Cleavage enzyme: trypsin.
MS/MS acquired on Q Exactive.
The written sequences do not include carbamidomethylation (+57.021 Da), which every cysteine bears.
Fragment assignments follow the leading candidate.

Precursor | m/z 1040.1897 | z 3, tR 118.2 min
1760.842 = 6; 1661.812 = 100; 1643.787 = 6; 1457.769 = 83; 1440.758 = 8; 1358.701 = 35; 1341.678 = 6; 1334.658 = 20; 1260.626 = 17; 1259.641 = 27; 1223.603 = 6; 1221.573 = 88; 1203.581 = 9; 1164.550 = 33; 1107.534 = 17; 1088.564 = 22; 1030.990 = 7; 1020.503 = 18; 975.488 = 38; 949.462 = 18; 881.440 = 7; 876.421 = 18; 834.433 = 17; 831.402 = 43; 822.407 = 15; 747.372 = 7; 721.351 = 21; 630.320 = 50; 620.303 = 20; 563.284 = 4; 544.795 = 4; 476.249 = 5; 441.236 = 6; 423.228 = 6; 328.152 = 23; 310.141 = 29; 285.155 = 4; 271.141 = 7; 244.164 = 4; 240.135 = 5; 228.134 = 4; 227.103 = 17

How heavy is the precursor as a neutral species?
By the relation M = (m/z − 1.00728) × 3, M is 3117.547 Da.

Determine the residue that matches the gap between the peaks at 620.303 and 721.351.
They sit 101.048 apart, and that matches threonine (T) (residue mass 101.048).

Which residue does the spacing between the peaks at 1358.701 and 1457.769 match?
The two peaks differ by 99.068; this matches valine (V), residue mass 99.068.

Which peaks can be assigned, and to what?
- y(17), 1661.81
- y(13), 1221.57
- b(14), 1457.77
- b(12)++, 630.32
- y(17)++, 831.40
- b(9), 975.49
- b(13), 1358.70
- y(12), 1164.55
- int. PET-H2O, 310.14
- b(12), 1259.64
- int. PET, 328.15
- b(10), 1088.56
- y(7), 721.35
- y(14), 1334.66
- y(6), 620.30
- y(10), 1020.50
- b(8), 876.42
- y(9), 949.46
- y(11), 1107.53
- y(8), 834.43
- int. PE, 227.10
- y(17)-H2O++, 822.41
- y(13)-H2O, 1203.58
- b(14)-NH3, 1440.76
- int. NGV, 271.14
- b(7), 747.37
- b(13)-NH3, 1341.68
- int. PETI, 441.24
- y(17)-H2O, 1643.79
- y(4), 476.25
- b(10)++, 544.80
- y(5), 563.28
- b(3)-H2O, 285.16
- int. IN, 228.13

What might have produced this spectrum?
KSSEMALEVINGVVPETIGGSADLTGSNNTK
ID confidence: 99%

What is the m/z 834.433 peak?
You are looking at y(8) at m/z 834.433, which corresponds to the last 8 residues (LTGSNNTK), charge 1+.